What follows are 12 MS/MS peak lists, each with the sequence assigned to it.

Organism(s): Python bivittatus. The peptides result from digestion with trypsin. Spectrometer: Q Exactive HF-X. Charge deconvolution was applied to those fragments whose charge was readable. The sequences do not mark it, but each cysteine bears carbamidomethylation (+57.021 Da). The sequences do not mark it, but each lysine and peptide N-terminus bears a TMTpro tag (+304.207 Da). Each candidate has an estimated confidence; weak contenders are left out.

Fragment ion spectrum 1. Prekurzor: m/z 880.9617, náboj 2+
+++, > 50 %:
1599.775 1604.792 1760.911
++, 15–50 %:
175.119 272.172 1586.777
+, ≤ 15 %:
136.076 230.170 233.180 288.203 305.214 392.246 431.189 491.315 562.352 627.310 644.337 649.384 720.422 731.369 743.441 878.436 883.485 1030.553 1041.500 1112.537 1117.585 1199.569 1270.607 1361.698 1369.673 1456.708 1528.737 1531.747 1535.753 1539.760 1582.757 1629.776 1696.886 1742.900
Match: SVASAYFSPVTGDR (0.99)
Backbone bonds with an ion: 9 of 13 | Species: Python bivittatus | Residues the ladder does not order: P9-D13
Ions assigned:
* 1760.91 = precursor
* 175.12 = y1
* 392.25 = b1
* 1270.61 = y12
* 1199.57 = y11
* 883.49 = b6
* 720.42 = b5
* 491.32 = b2
* 1369.67 = y13
* 562.35 = b3
* 1117.59 = b8
* 305.21 = intact tag
* 644.34 = y6
* 1041.50 = y9
* 649.38 = b4
* 1030.55 = b7
* 878.44 = y8
* 1112.54 = y10
* 136.08 = immonium Y
* 731.37 = y7
* 627.31 = y6-NH3
* 431.19 = y4-NH3

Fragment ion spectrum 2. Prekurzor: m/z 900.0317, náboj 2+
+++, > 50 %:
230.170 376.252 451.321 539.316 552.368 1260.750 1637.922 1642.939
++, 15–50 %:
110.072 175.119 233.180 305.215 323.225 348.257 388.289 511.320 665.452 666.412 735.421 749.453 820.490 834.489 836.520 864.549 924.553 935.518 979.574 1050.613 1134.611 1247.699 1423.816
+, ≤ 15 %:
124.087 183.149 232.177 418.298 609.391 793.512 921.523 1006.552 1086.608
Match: AYPLADAQLTK (0.99)
Backbone bonds with an ion: 9 of 10 | Species: Python bivittatus | Residues the ladder does not order: P3-L4
Ions assigned:
* 539.32 = b2
* 376.25 = b1
* 451.32 = y1
* 1260.75 = y9
* 552.37 = y2
* 305.22 = intact tag
* 864.55 = y5
* 935.52 = b6
* 665.45 = y3
* 1134.61 = b8
* 979.57 = y6
* 348.26 = a1
* 511.32 = a2
* 1423.82 = y10
* 820.49 = b5
* 1050.61 = y7
* 749.45 = b4
* 1247.70 = b9
* 793.51 = y4
* 1006.55 = b7

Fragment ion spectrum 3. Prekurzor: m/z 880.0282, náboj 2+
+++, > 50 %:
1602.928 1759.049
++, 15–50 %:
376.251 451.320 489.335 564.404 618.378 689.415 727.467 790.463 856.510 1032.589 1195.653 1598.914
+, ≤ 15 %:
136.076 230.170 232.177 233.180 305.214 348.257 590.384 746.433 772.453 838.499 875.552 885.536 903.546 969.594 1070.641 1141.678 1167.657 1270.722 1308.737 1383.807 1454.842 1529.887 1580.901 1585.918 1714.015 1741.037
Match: ALEATIEYIK (0.99)
Backbone bonds with an ion: 9 of 9 | Species: Python bivittatus | Residues the ladder does not order: none
Ions assigned:
* 1759.05 = precursor
* 451.32 = y1
* 1032.59 = b7
* 376.25 = b1
* 618.38 = b3
* 790.46 = b5
* 1195.65 = b8
* 727.47 = y3
* 689.42 = b4
* 489.34 = b2
* 564.40 = y2
* 856.51 = y4
* 885.54 = b6-H2O
* 1308.74 = b9
* 305.21 = intact tag
* 903.55 = b6
* 1141.68 = y7
* 1070.64 = y6
* 969.59 = y5
* 772.45 = b5-H2O
* 1383.81 = y9
* 1270.72 = y8
* 348.26 = a1
* 1167.66 = a8
* 590.38 = a3
* 136.08 = immonium Y
* 838.50 = y4-H2O
* 875.55 = a6

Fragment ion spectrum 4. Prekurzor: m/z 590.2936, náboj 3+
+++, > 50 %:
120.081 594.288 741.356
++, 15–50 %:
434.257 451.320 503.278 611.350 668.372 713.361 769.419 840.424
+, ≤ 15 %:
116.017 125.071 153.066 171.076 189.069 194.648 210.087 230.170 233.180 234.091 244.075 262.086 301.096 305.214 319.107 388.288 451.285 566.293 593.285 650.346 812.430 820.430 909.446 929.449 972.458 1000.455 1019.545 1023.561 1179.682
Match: ECFVCTGCK (0.99)
Backbone bonds with an ion: 8 of 8 | Species: Python bivittatus | Residues the ladder does not order: none
Ions assigned:
* 741.36 = b3
* 594.29 = b2
* 120.08 = immonium F
* 451.32 = y1
* 668.37 = y3
* 713.36 = a3
* 611.35 = y2
* 840.42 = b4
* 434.26 = b1
* 769.42 = y4
* 812.43 = a4
* 929.45 = y5
* 305.21 = intact tag
* 566.29 = a2
* 234.09 = internal CT-CO
* 1000.46 = b5
* 262.09 = internal CT
* 301.10 = internal CTG-H2O
* 319.11 = internal CTG
* 244.08 = internal CT-H2O
* 972.46 = a5

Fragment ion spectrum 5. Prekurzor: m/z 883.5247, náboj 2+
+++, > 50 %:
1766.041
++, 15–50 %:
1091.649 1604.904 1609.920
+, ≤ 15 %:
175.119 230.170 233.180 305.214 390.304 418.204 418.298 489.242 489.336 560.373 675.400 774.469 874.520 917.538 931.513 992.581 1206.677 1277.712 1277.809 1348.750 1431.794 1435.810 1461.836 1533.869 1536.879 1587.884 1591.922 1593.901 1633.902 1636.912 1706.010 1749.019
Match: LAADVGKAGAER (0.99)
Backbone bonds with an ion: 6 of 11 | Species: Python bivittatus | Residues the ladder does not order: G6-E11
Ions assigned:
* 1766.04 = precursor
* 1091.65 = y8
* 175.12 = y1
* 1591.92 = b11
* 1348.75 = y11
* 418.30 = b1
* 675.40 = b4
* 305.21 = intact tag
* 489.34 = b2
* 390.30 = a1
* 1277.71 = y10
* 992.58 = y7
* 1206.68 = y9
* 874.52 = precursor-H2O^2
* 560.37 = b3
* 774.47 = b5

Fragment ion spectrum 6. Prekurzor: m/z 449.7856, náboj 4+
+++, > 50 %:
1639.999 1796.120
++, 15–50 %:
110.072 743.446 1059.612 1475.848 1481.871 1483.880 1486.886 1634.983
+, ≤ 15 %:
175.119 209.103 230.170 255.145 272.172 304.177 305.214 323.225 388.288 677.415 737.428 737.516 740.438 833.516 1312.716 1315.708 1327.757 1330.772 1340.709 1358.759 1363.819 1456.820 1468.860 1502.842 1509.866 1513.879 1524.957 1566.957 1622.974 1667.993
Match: KPEEKPR (0.90)
Backbone bonds with an ion: 4 of 6 | Species: Python bivittatus | Residues the ladder does not order: P2-E3, E4-K5
Ions assigned:
* 1796.12 = precursor
* 1059.61 = y6
* 175.12 = y1
* 305.21 = intact tag
* 737.52 = b1
* 272.17 = y2
* 255.15 = y2-NH3
* 833.52 = y4
* 1524.96 = b5

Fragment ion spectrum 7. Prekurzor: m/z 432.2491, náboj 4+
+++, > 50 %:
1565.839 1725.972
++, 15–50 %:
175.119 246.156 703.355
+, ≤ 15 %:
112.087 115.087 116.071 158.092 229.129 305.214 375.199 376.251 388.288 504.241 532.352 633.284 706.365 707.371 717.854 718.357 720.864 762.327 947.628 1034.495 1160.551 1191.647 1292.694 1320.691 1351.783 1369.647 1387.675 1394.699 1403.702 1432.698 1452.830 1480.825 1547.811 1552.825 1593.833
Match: ARKEEEEAR (0.99)
Backbone bonds with an ion: 8 of 8 | Species: Python bivittatus | Residues the ladder does not order: none
Ions assigned:
* 1725.97 = precursor
* 246.16 = y2
* 175.12 = y1
* 1480.83 = b7
* 504.24 = y4
* 633.28 = y5
* 375.20 = y3
* 305.21 = intact tag
* 158.09 = y1-NH3
* 1452.83 = a7
* 947.63 = b3-NH3
* 112.09 = immonium R-NH3
* 762.33 = y6
* 376.25 = b1
* 1351.78 = b6
* 229.13 = y2-NH3
* 532.35 = b2

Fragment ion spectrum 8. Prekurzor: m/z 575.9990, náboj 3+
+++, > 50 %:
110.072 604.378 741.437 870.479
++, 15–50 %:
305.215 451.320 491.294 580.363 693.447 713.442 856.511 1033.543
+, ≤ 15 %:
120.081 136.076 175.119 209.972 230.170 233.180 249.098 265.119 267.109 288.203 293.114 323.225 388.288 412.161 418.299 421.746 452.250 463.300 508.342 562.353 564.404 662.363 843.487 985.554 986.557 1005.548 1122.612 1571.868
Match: WIHEYLEK (0.99)
Backbone bonds with an ion: 7 of 7 | Species: Python bivittatus | Residues the ladder does not order: none
Ions assigned:
* 110.07 = immonium H
* 604.38 = b2
* 870.48 = b4
* 741.44 = b3
* 491.29 = b1
* 451.32 = y1
* 580.36 = y2
* 713.44 = a3
* 693.45 = y3
* 856.51 = y4
* 305.22 = intact tag
* 1033.54 = b5
* 136.08 = immonium Y
* 463.30 = a1
* 267.11 = internal HE
* 562.35 = y2-H2O
* 1005.55 = a5
* 265.12 = internal EY-CO
* 249.10 = internal HE-H2O
* 985.55 = y5
* 293.11 = internal EY
* 1122.61 = y6

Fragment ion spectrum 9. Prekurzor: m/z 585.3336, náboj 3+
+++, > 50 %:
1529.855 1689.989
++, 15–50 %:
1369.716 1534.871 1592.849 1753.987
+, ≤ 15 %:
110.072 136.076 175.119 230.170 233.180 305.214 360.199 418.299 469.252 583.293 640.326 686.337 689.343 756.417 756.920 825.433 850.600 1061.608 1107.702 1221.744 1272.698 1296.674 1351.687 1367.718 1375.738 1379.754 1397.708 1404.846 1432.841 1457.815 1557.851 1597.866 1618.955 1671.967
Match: LKQENPNM[Oxidation]R (0.90)
Backbone bonds with an ion: 6 of 8 | Species: Python bivittatus | Residues the ladder does not order: Q3-E4, P6-N7
Ions assigned:
* 1753.99 = precursor
* 1221.74 = b5
* 175.12 = y1
* 583.29 = y5-CH4SO
* 1107.70 = b4
* 469.25 = y4-CH4SO
* 1272.70 = y8-CH4SO
* 305.21 = intact tag
* 1404.85 = a7
* 418.30 = b1
* 850.60 = b2
* 1432.84 = b7

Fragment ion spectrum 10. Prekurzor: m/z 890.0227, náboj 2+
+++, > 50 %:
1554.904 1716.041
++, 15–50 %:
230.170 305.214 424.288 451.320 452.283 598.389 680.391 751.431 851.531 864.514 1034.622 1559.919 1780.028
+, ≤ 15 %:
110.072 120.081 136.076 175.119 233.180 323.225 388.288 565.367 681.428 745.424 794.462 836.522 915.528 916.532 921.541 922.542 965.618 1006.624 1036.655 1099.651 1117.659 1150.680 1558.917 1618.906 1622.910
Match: FIDAIGLM[Oxidation]FK (0.99)
Backbone bonds with an ion: 9 of 9 | Species: Python bivittatus | Residues the ladder does not order: none
Ions assigned:
* 680.39 = b3
* 451.32 = y1
* 751.43 = b4
* 452.28 = b1
* 864.51 = b5
* 851.53 = y5-CH4SO
* 305.21 = intact tag
* 1034.62 = b7
* 598.39 = y2
* 424.29 = a1
* 565.37 = b2
* 681.43 = y3-CH4SO
* 1150.68 = y8-CH4SO
* 120.08 = immonium F
* 836.52 = a5
* 921.54 = b6
* 915.53 = y5
* 1117.66 = b8-CH4SO
* 745.42 = y3
* 1099.65 = y7
* 1006.62 = a7

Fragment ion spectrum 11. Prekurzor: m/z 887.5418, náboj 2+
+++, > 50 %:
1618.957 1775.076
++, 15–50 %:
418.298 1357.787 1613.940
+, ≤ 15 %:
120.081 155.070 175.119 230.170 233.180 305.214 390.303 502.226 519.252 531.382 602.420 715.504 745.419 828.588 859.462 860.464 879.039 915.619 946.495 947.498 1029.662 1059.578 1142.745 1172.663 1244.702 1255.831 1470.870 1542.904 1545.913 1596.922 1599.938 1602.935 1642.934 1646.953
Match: ILALLSNLISQER (0.99)
Backbone bonds with an ion: 10 of 12 | Species: Python bivittatus | Residues the ladder does not order: S10-E12
Ions assigned:
* 418.30 = b1
* 715.50 = b4
* 390.30 = a1
* 602.42 = b3
* 531.38 = b2
* 1172.66 = y10
* 1059.58 = y9
* 175.12 = y1
* 305.21 = intact tag
* 828.59 = b5
* 1142.75 = b8
* 946.50 = y8
* 519.25 = y4
* 1029.66 = b7
* 1255.83 = b9
* 915.62 = b6
* 502.23 = y4-NH3
* 745.42 = y6
* 860.46 = y7 13C
* 859.46 = y7

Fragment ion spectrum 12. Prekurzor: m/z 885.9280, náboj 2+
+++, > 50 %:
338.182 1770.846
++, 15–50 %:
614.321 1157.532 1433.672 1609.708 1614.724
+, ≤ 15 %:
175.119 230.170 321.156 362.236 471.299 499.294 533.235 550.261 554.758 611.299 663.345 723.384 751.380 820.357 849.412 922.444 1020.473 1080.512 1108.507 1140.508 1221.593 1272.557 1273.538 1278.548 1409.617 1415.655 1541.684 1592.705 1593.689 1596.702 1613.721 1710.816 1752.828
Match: GHDHGNGELPDYR (0.99)
Backbone bonds with an ion: 9 of 12 | Species: Python bivittatus | Residues the ladder does not order: G5-N6, G7-E8, P10-D11
Ions assigned:
* 1770.85 = precursor
* 338.18 = y2
* 1157.53 = y10
* 1433.67 = b11
* 614.32 = b3
* 1108.51 = b8
* 1020.47 = y9
* 175.12 = y1
* 663.35 = y5
* 1221.59 = b9
* 550.26 = y4
* 1415.66 = b11-H2O
* 1272.56 = y11
* 751.38 = b4
* 362.24 = b1
* 533.24 = y4-NH3
* 499.29 = b2
* 611.30 = b9^2
* 554.76 = b8^2
* 321.16 = y2-NH3
* 849.41 = y7
* 1409.62 = y12
* 723.38 = a4
* 922.44 = b6
* 471.30 = a2
* 1080.51 = a8
* 1140.51 = y10-NH3